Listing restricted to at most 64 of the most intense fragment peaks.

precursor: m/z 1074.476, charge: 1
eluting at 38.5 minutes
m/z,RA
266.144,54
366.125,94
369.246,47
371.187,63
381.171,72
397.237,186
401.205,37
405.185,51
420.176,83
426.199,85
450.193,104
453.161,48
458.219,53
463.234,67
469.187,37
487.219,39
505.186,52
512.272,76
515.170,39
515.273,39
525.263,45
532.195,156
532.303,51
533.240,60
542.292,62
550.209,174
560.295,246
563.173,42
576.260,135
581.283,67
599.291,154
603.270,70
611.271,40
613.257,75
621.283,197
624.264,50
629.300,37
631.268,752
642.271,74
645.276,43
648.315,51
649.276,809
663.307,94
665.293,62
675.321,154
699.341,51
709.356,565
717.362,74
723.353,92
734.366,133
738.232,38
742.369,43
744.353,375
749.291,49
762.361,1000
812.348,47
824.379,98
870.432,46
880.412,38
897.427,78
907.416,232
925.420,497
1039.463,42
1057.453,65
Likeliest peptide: YSDPSVLYM 0.99
Elemental formula: C49H71N9O16S
Monoisotopic mass: 1073.4739 Da
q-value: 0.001
Species: Homo sapiens
Neutral mass: 1073.469 Da
Ion assignments:
mz,ion
366.125,b3
397.237,PSVL internal
426.199,y3
525.263,y4
532.195,b5-H2O
550.209,b5
560.295,PSVLY internal
621.283,a6
631.268,b6-H2O
649.276,b6
709.356,y6
734.366,a7
744.353,b7-H2O
762.361,b7
824.379,y7
897.427,a8
907.416,b8-H2O
925.420,b8
1057.453,parent-NH3

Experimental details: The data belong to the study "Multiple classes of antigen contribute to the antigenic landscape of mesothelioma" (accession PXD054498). Taxonomy: Homo sapiens. Protease treatment was omitted before the peptides were measured. Instrument: Bruker Daltonics timsTOF series.